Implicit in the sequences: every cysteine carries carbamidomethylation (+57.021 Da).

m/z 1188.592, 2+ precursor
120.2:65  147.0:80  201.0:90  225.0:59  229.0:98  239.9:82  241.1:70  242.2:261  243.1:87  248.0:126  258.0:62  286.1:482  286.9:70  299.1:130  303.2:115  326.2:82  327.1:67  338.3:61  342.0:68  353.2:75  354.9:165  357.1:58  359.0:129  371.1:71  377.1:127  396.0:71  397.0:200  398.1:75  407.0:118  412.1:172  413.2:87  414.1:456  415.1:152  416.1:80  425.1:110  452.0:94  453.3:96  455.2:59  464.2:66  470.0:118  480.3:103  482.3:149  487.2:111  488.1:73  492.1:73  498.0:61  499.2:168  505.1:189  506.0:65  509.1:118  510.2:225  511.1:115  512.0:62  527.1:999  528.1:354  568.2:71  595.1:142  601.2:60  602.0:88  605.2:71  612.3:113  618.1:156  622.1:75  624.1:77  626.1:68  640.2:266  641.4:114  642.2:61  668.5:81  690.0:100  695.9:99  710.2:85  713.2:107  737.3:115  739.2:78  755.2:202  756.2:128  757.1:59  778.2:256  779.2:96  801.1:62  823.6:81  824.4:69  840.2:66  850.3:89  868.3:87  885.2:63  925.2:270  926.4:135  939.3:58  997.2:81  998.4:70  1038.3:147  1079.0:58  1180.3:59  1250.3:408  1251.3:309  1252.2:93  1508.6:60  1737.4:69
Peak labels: 527.1 is b5, 286.1 is b3, 414.1 is b4, 1250.3 is y10, 528.1 is b5 iso1, 1251.3 is y10 iso1, 925.2 is y7, 640.2 is b6, 778.2 is y6, 510.2 is b5-NH3, 755.2 is b7, 397.0 is b4-NH3, 505.1 is y4, 499.2 is a5, 618.1 is y5, 415.1 is b4 iso1, 1038.3 is y8, 926.4 is y7 iso1, 359.0 is y3-H2O, 756.2 is b7 iso1, 377.1 is y3, 248.0 is y2, 509.1 is b5-H2O, 737.3 is b7-H2O, 641.4 is b6 iso1, 612.3 is a6, 487.2 is y4-H2O, 779.2 is y6 iso1, 850.3 is b8-H2O, 868.3 is b8, 997.2 is b9, 147.0 is y1, 622.1 is b6-H2O, 398.1 is b4-NH3 iso1, 396.0 is b4-H2O, 840.2 is a8, 506.0 is y4 iso1, 258.0 is a3, 1508.6 is y12, 601.2 is y5-NH3
Potential peptides:
* DGLQLIDLEEPDIFCLQETK | probable
Chemical formula: C104H166N24O37S; Share of listed intensity explained: 58%; Protein: Recombination repair protein 1 (Rrp1, P27864); Neutral mass: 2375.169 Da; Stretches of unproven order: D1-L3, P11-D12

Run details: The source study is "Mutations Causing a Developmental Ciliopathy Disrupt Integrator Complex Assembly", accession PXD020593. The study covers Drosophila melanogaster and Homo sapiens. Sample details: strain: S2. The proteins underwent trypsin digestion. Note that the instrument was Orbitrap Fusion. Low-resolution MS/MS; allow 0.5 m/z on fragment masses.